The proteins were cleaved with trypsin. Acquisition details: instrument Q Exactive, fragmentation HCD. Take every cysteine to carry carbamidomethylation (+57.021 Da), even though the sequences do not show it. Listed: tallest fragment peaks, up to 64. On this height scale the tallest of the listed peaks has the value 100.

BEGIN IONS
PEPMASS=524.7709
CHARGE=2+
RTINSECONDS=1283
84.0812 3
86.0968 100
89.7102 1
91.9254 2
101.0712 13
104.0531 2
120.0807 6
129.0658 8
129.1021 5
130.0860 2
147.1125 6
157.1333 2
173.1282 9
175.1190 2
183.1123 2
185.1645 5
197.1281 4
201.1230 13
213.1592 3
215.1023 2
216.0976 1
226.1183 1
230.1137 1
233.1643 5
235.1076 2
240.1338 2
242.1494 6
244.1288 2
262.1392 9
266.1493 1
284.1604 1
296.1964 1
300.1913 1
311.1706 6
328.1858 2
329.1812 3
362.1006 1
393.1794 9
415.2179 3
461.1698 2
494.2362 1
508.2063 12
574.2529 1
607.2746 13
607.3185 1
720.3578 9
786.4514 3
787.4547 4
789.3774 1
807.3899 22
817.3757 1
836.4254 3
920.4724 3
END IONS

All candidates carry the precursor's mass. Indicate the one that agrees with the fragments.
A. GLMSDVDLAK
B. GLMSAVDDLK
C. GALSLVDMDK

C - GALSLVDMDK. Match counts for b and y ions: 1 for A, 1 for B and 11 for C.

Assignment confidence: 99%
Annotated peaks:
immonium L/I 86.0968
y7 807.3899
a2 101.0712
int. LS 201.1230
y5 607.2746
y4 508.2063
int. LS-28 173.1282
y6 720.3578
y3 393.1794
y2 262.1392
b2 129.0658
y1 147.1125
b4-18 311.1706
b3 242.1494
int. LV-28 185.1645
y1-18 129.1021
immonium K-17 84.0812
b4 329.1812
y8 920.4724
int. LV 213.1592
int. SLVD 415.2179
y1-17 130.0860
int. LVD 328.1858
int. VDMD 461.1698
int. LS-18 183.1123
int. VD 215.1023
immonium M 104.0531
y2-18 244.1288
int. SLV 300.1913
y7-18 789.3774
int. DMD 362.1006